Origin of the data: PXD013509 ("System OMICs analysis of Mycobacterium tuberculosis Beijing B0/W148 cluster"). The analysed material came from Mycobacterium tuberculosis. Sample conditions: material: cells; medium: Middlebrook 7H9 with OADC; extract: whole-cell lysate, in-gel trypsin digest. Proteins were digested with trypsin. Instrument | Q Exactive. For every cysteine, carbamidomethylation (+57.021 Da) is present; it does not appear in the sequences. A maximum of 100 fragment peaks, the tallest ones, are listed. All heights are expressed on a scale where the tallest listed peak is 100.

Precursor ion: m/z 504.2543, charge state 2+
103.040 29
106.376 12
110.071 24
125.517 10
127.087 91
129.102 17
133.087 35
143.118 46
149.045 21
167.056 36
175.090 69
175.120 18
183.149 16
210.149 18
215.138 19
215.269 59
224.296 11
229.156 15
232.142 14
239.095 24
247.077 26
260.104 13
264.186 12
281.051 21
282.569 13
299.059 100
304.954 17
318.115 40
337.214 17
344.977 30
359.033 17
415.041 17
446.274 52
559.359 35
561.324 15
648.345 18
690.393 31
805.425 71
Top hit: AMDMILTGR
P(correct): 99%
Molecular formula: C41H74N12O13S2
Calculated monoisotopic mass: 1006.4940 Da
Bond coverage: 6 of 8
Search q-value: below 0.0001
From protein: Carnitinyl-CoA dehydratase (echA5, A0A045HVY5)
Protein positions: 154-162
Order taken from the database: A1-M2, L6-T7
Peak assignments: 175.120 y1, 232.142 y2, 446.274 y4, 559.359 y5, 690.393 y6, 805.425 y7, 318.115 b3, 175.090 a2